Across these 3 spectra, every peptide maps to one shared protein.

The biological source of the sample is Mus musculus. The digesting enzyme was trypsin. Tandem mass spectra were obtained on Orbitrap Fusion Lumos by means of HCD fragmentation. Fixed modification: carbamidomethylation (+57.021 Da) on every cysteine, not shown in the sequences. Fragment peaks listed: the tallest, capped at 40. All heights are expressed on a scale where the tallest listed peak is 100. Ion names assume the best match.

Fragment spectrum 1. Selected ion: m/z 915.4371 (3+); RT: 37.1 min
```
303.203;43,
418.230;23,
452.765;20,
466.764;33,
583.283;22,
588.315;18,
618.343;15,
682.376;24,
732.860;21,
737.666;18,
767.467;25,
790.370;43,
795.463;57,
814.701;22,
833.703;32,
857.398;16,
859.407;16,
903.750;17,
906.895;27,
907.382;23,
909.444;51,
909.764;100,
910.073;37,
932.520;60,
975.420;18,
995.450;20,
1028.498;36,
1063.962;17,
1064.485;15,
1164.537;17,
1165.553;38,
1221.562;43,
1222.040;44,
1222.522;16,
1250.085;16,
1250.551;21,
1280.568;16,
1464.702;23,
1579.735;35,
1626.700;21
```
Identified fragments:
- 303.20: y3
- 418.23: y4
- 618.34: y6
- 1028.50: y10
- 1165.55: y11
- 583.28: y11^2+
- 1280.57: y12
- 1626.70: y16
- 906.90: y17^2+
- 975.42: y18^2+
- 682.38: b5
- 795.46: b6
- 932.52: b7
- 466.76: b7^2+
- 588.32: b9^2+
- 1464.70: b12
- 732.86: b12^2+
- 1579.74: b13
- 790.37: b13^2+
- 995.45: b17^2+
- 1221.56: b21^2+
- 767.47: a6
- 909.76: prec-NH3^3+
First choice: LRQFHLHWGSSDDHGSEHTVDGVK 99%

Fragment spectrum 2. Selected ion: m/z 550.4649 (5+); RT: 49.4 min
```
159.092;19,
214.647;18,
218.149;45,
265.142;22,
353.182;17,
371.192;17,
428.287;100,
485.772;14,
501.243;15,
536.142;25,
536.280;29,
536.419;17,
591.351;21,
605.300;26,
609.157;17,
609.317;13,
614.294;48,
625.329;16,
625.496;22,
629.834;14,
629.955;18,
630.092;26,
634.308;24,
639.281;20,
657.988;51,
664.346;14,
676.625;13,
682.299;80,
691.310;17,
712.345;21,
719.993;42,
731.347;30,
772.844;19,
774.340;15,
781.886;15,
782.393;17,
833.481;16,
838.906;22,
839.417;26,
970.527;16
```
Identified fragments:
- 218.15: y2
- 428.29: y4
- 214.65: y4^2+
- 591.35: y5
- 833.48: y7
- 970.53: y8
- 485.77: y8^2+
- 781.89: y13^2+
- 838.91: y14^2+
- 605.30: y15^3+
- 634.31: y16^3+
- 657.99: y17^3+
- 712.35: y18^3+
- 731.35: y19^3+
- 371.19: b3
- 614.29: b5
- 639.28: b16^3+
- 682.30: b17^3+
- 719.99: b18^3+
- 774.34: b19^3+
- 353.18: b3-H2O
- 501.24: KEWG internal
- 159.09: immonium W
- 782.39: y13^2+ 13C
First choice: [+42.0106]-AKEWGYASHNGPDHWHELYPIAK 99%

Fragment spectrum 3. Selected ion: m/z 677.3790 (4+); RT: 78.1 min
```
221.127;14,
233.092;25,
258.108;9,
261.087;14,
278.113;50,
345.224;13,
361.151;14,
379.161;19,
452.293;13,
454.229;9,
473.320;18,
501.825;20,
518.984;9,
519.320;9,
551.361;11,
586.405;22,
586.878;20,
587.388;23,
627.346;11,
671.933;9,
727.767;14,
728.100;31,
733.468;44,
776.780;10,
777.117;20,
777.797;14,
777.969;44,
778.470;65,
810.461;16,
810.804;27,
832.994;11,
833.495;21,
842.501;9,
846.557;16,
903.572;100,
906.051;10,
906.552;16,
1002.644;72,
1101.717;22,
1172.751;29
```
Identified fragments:
- 345.22: y3
- 473.32: y4
- 586.41: y5
- 733.47: y6
- 846.56: y7
- 903.57: y8
- 452.29: y8^2+
- 1002.64: y9
- 501.83: y9^2+
- 1101.72: y10
- 551.36: y10^2+
- 1172.75: y11
- 586.88: y11^2+
- 671.93: y13^2+
- 777.97: y15^2+
- 518.98: y15^3+
- 906.05: y17^2+
- 727.77: y21^3+
- 776.78: y22^3+
- 810.46: y23^3+
- 278.11: b2
- 379.16: b3
- 832.99: y16-H2O^2+
- 833.50: y16-NH3^2+
- 261.09: b2-NH3
- 361.15: b3-H2O
- 258.11: GEA internal
- 454.23: PDGIA internal
- 519.32: y15^3+ 13C
- 728.10: y21^3+ 13C
- 777.12: y22^3+ 13C
- 778.47: y15^2+ 13C
- 906.55: y17^2+ 13C
First choice: YNTFGEALKQPDGIAVVGIFLKIGR 99%

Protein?
Carbonic anhydrase 3 (Ca3, P16015).

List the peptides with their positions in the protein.
AKEWGYASHNGPDHWHELYPIAK (2-24), LRQFHLHWGSSDDHGSEHTVDGVK (90-113), YNTFGEALKQPDGIAVVGIFLKIGR (127-151).

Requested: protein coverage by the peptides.
In residues: 72 of 260, or 28%.